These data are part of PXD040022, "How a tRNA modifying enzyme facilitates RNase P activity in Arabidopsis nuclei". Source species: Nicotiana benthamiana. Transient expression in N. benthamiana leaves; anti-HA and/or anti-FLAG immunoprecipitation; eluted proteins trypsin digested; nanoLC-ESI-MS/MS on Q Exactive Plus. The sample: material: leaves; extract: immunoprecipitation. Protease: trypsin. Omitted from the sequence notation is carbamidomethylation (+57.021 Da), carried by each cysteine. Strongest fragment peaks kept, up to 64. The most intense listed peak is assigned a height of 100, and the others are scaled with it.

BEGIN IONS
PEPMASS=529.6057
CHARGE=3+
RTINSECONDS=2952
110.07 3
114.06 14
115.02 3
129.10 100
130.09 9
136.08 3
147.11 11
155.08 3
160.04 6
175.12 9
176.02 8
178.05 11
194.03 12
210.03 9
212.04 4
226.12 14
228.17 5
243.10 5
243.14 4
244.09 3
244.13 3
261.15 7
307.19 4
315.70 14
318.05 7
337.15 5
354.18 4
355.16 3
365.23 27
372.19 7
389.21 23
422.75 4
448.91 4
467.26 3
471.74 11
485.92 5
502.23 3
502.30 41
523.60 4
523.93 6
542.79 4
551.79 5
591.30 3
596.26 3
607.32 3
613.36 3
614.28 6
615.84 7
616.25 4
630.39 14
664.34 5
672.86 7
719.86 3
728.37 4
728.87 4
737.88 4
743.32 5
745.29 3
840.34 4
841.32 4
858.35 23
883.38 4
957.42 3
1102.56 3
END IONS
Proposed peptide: [Acetyl]-AENKEEDVKLGANK, 0.99
Calculated monoisotopic mass: 1585.7948 Da; Precursor error: +0.3 ppm; Matched intensity: 74%; Neutral mass: 1585.795 Da; Stretches of unproven order: G11-A12
Fragment matches: [(114.06, "b(1)"), (129.10, "y(1)-H2O"), (130.09, "y(1)-NH3"), (147.11, "y(1)"), (228.17, "int(VK)"), (243.10, "b(2)"), (243.14, "y(5)-NH3++"), (244.09, "int(EN)"), (244.13, "y(2)-NH3"), (261.15, "y(2)"), (307.19, "y(6)-NH3++"), (315.70, "y(6)++"), (365.23, "y(7)++"), (372.19, "y(4)-NH3"), (389.21, "y(4)"), (422.75, "y(8)++"), (448.91, "y(12)+++"), (502.30, "y(5)"), (523.60, "precursor-H2O+++"), (523.93, "precursor-NH3+++"), (542.79, "y(10)-H2O++"), (551.79, "y(10)++"), (591.30, "b(10)-NH3++"), (596.26, "b(5)-H2O"), (607.32, "y(11)-NH3++"), (613.36, "y(6)-NH3"), (614.28, "b(5)"), (615.84, "y(11)++"), (630.39, "y(6)"), (664.34, "y(12)-NH3++"), (672.86, "y(12)++"), (728.37, "y(13)-H2O++"), (728.87, "y(13)-NH3++"), (743.32, "b(6)"), (840.34, "b(7)-H2O"), (841.32, "b(7)-NH3"), (858.35, "b(7)"), (957.42, "b(8)"), (1102.56, "y(10)")]